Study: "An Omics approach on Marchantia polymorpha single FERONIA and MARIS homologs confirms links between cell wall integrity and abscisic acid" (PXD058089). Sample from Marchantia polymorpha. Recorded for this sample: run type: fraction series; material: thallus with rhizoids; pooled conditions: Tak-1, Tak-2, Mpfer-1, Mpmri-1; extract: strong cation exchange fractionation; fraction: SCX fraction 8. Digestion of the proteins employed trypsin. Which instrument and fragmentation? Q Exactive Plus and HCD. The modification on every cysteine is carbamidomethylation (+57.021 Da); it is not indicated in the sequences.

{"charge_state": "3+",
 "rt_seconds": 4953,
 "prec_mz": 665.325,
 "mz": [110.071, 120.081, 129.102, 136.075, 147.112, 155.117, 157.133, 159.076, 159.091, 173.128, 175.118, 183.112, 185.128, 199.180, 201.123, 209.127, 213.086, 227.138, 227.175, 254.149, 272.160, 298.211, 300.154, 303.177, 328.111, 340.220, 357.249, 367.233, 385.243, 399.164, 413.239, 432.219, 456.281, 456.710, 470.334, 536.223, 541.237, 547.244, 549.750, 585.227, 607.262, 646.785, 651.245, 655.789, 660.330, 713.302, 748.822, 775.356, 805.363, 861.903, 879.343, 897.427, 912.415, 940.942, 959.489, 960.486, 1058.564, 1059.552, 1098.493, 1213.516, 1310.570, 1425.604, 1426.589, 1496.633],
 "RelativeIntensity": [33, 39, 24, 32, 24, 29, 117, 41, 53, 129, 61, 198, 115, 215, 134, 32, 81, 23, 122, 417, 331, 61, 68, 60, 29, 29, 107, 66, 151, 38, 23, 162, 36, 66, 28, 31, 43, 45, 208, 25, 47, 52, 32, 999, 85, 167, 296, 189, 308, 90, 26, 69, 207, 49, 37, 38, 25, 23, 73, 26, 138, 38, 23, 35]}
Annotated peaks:
175.12,y1 +R
303.18,y3 +GA
432.22,y4 +E
547.24,y5 +D
660.33,y6 +L
775.36,y7 +D
912.42,y8 +H
456.71,y8^2
1098.49,y9 +W
549.75,y9^2
1213.52,y10 +D
607.26,y10^2
1310.57,y11 +P
655.79,y11^2
1425.60,y12 +D
713.30,y12^2
1496.63,y13 +A
748.82,y13^2
805.36,y14^2 +L
861.90,y15^2 +L
897.43,y16^2 +A
940.94,y17^2 +S
201.12,b2 +LS
272.16,b3 +A
385.24,b4 +L
541.24,y9-NH3^2
646.79,y11-H2O^2
183.11,b2-H2O
254.15,b3-H2O
367.23,b4-H2O
173.13,a2
357.25,a4
157.13,internal-AL-CO
159.08,internal-SA
185.13,internal-AL
199.18,internal-LL-CO
213.09,internal-DP
227.18,internal-LL
298.21,internal-ALL
300.15,internal-LAD
328.11,internal-DPD
399.16,internal-PDW
413.24,internal-LLAD
536.22,internal-PDWH
651.25,internal-PDWHD
110.07,immonium H
159.09,immonium W
Rank 1: LSALLADPDWHDLDEGAR
Reliability: almost certain
PTMs: none
Elemental formula: C87H132N24O30
Monoisotopic mass: 1992.9541 Da
Bonds covered: 16 of 17
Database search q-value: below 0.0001
Precursor neutral mass: 1992.953 Da
Order taken from the database: G16-A17